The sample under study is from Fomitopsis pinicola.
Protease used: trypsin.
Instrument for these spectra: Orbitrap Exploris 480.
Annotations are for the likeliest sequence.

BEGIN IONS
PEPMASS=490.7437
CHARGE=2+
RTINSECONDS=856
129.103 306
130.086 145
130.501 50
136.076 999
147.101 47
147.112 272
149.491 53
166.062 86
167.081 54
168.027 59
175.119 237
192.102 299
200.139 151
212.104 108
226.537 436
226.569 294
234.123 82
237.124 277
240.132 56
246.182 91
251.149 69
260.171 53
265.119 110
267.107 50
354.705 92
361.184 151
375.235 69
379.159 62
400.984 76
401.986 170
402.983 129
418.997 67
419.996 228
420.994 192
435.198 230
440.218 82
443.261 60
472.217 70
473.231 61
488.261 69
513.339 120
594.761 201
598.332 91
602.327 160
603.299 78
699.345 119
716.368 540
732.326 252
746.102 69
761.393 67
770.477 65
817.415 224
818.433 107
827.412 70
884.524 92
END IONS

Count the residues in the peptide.
8 amino acid residues.

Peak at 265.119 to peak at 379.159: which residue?
The two peaks differ by 114.040; this matches asparagine (N), residue mass 114.043.

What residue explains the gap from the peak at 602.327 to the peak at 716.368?
The distance between the peaks is 114.041, which fits the residue mass of asparagine (N), 114.043.

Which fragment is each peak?
y1 +R 175.119
y3 +GE 361.184
y5 +IQ 602.327
y6 +N 716.368
y7 +T 817.415
b2 +YT 265.119
b3 +N 379.159
y4-NH3 472.217
y6-NH3 699.345
a2 237.124
immonium Y 136.076

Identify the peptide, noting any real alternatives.
YTNIQGER
Posterior probability: 0.99
Other candidates: none close

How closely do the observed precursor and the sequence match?
m/z calculated: 490.7434. Resulting error: +0.5 ppm.